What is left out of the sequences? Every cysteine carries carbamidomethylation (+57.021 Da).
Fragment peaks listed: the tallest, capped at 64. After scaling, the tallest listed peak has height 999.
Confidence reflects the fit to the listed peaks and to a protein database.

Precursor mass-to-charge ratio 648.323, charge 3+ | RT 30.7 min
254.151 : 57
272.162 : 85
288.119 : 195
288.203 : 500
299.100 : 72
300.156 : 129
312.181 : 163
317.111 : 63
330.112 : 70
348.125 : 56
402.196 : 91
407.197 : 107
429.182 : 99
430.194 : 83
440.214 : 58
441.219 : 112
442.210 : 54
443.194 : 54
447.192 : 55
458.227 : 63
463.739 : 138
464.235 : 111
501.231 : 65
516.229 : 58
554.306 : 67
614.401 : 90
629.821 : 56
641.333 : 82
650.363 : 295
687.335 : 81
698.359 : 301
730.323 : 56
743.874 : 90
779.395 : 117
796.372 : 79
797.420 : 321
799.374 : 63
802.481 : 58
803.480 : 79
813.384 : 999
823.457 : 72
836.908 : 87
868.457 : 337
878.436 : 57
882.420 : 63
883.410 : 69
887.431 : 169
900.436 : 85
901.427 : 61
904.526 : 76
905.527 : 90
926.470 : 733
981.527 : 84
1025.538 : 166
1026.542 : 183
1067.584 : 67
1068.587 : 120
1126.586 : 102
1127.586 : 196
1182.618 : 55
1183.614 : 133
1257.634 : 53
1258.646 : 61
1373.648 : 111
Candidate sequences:
- GLTDALDMTVIN[Deamidated]GSLEHR | secure, 99%
PTMs: deamidation on N12
Theoretical neutral mass: 1941.9466 Da
Bond coverage: 12 of 17
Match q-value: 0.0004
Source protein: Cysteine desulfurase IscS (iscS, Q1D2G6)
Protein positions: 333-350
Neutral mass: 1941.947 Da
Order not shown by the fragments: G1-T3, D4-A5, L6-D7, H17-R18
Peak labels:
b3-18: 254.15
b3: 272.16
internal-TDA: 288.12
internal-DAL: 300.16
y2: 312.18
internal-DMT-18: 330.11
internal-DMT: 348.13
y7(2+): 407.20
b5-18: 440.21
y3: 441.22
internal-DMTV: 447.19
b5: 458.23
y8(2+): 463.74
y4: 554.31
y5: 641.33
y6: 698.36
b8-18: 799.37
y7: 813.38
y8: 926.47
y9: 1025.54
y9 isotope: 1026.54
y10: 1126.59
y11: 1257.63
y11 isotope: 1258.65

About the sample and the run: The sample was prepared from Myxococcus xanthus DK 1622. The sample: strain: DK1622 background; material: cells. Proteins were proteolysed with trypsin. For these measurements the instrument was Orbitrap Exploris 480 and fragmentation was done by HCD.